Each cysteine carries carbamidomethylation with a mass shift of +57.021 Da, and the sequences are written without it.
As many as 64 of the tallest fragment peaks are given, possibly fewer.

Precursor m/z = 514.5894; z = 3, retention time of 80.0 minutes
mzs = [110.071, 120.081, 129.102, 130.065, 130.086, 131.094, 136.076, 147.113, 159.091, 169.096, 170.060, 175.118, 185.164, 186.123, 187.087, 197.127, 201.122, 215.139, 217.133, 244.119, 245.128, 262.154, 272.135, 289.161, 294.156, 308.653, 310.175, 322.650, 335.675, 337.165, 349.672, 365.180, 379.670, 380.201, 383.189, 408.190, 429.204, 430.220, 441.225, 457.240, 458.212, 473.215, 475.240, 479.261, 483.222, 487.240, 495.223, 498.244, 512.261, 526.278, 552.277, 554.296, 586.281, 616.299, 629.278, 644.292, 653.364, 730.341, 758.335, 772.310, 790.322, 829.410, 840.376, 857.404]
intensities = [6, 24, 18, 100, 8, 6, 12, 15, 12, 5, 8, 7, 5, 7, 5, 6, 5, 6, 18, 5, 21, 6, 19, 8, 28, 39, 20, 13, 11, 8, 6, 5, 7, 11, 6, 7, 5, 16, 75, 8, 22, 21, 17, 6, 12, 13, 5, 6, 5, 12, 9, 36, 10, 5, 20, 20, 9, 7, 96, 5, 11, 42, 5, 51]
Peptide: KQEENLDVFYEK
Posterior probability: 0.90
Elemental formula: C69H104N16O24
Error: +3.5 ppm
Intensity explained: 22%
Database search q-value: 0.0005
Taxon: Nasonia vitripennis
Precursor neutral mass: 1540.746 Da
Order taken from the database: K1-N5, L6-D7, Y10-E11
Assignments: 120.081 -> b2-H2O^2, 129.102 -> y1-H2O, 130.086 -> y1-NH3, 136.076 -> imm Y, 147.113 -> y1, 429.204 -> b7^2, 457.240 -> y7^2, 552.277 -> b9^2, 586.281 -> y4, 629.278 -> b5, 829.410 -> a7, 840.376 -> b7-NH3, 857.404 -> b7

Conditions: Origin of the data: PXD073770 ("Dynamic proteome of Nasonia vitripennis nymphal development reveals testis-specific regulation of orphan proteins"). Taxonomy: Nasonia vitripennis. Protein digestion was performed with trypsin. Instrument used: Q Exactive HF.